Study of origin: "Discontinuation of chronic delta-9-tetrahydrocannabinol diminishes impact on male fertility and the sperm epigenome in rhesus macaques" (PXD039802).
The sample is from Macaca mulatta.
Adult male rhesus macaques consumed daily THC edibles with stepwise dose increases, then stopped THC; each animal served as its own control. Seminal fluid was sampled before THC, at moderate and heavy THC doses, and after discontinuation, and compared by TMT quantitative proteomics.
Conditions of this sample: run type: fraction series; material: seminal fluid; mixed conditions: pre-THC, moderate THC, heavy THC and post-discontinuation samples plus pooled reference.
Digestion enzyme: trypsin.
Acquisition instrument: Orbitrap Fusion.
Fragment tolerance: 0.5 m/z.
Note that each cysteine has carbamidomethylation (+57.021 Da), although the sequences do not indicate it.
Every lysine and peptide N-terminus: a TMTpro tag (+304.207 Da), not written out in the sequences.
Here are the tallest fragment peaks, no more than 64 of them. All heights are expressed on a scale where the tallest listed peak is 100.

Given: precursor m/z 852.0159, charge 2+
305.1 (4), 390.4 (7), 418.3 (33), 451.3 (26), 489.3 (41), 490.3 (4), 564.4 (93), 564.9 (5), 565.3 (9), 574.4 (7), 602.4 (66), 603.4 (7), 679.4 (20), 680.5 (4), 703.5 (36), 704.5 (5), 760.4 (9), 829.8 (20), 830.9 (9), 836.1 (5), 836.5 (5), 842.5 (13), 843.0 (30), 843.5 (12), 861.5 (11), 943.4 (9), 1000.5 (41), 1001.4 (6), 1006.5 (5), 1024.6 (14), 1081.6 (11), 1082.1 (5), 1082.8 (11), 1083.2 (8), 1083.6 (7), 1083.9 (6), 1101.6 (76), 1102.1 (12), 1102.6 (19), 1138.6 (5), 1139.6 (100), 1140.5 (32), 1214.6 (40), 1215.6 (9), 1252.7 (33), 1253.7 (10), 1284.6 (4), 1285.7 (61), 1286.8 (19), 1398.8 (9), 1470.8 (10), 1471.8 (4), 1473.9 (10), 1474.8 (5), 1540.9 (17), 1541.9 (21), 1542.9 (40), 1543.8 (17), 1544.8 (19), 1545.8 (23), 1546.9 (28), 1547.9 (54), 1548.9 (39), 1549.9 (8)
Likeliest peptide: LAITGTYDLK (prob. 99%)
Modified residues: only the fixed ones; Molecular formula: C66[13C]14H133N13[15N]4O22; Calculated mass: 1702.0162 Da; Precursor error: +0.6 ppm; Backbone bonds with an ion: 9 of 9; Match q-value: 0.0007; Stretches of unproven order: none
Assigned peaks: 390.4 = a1 | 418.3 = b1 | 451.3 = y1 | 489.3 = b2 | 490.3 = b2 13C | 564.4 = y2 | 574.4 = a3 | 602.4 = b3 | 603.4 = b3 13C | 679.4 = y3 | 680.5 = y3 13C | 703.5 = b4 | 704.5 = b4 13C | 760.4 = b5 | 842.5 = y4 | 843.0 = prec-H2O 2+ | 861.5 = b6 | 943.4 = y5 | 1000.5 = y6 | 1001.4 = y6 13C | 1006.5 = b7-H2O | 1024.6 = b7 | 1101.6 = y7 | 1139.6 = b8 | 1140.5 = b8 13C | 1214.6 = y8 | 1215.6 = y8 13C | 1252.7 = b9 | 1253.7 = b9 13C | 1285.7 = y9 | 1286.8 = y9 13C